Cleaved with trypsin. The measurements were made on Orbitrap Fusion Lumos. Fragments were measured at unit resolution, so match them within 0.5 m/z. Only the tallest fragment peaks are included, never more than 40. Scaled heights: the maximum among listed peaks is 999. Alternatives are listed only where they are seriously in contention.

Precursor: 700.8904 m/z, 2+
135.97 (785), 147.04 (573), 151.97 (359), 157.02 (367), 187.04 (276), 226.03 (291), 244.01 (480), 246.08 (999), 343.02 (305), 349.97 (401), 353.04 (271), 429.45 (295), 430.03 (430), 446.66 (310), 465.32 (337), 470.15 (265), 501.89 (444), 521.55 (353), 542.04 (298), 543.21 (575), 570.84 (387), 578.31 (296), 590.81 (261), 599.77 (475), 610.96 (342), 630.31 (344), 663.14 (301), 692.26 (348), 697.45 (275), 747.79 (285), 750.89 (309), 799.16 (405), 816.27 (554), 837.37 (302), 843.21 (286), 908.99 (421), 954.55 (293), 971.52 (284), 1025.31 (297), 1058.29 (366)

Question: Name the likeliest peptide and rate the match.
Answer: SDVQQKIDQIVK, 0.98

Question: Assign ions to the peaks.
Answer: 246.08 -> y2; 147.04 -> y1; 599.77 -> y10^2; 430.03 -> b4; 799.16 -> b7; 1025.31 -> b9-NH3; 578.31 -> b10^2; 954.55 -> y8-NH3; 843.21 -> y7; 971.52 -> y8; 697.45 -> y6-H2O; 470.15 -> y4-NH3; 590.81 -> y10-H2O^2

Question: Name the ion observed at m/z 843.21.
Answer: At m/z 843.21 the ion is y7, which denotes the last 7 residues (KIDQIVK), charge 1+.